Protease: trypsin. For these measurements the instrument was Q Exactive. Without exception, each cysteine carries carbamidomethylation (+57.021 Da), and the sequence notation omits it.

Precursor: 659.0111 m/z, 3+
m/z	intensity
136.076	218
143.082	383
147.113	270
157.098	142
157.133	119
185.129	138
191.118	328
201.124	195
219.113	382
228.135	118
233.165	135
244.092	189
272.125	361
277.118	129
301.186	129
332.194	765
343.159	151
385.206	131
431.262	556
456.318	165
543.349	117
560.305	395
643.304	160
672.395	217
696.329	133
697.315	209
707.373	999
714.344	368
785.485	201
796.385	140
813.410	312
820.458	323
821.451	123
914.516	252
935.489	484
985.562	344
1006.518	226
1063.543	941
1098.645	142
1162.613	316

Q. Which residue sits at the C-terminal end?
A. K (lysine).

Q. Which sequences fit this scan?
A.
  AAELSNGAVVGADLFEVGQK, 0.99

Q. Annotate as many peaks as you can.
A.
y1 +K	147.113
y3 +GQ	332.194
y4 +V	431.262
y5 +E	560.305
y6 +F	707.373
y7 +L	820.458
y8 +D	935.489
y9 +A	1006.518
y10 +G	1063.543
y11 +V	1162.613
b2 +AA	143.082
b3 +E	272.125
b4 +L	385.206
b7 +SNG	643.304
b8 +A	714.344
b9 +V	813.410
b8-H2O	696.329
b8-NH3	697.315
b9-NH3	796.385
internal-VG	157.098
internal-LS	201.124
internal-GAV	228.135
internal-GAD	244.092
internal-FE	277.118
internal-VGAD	343.159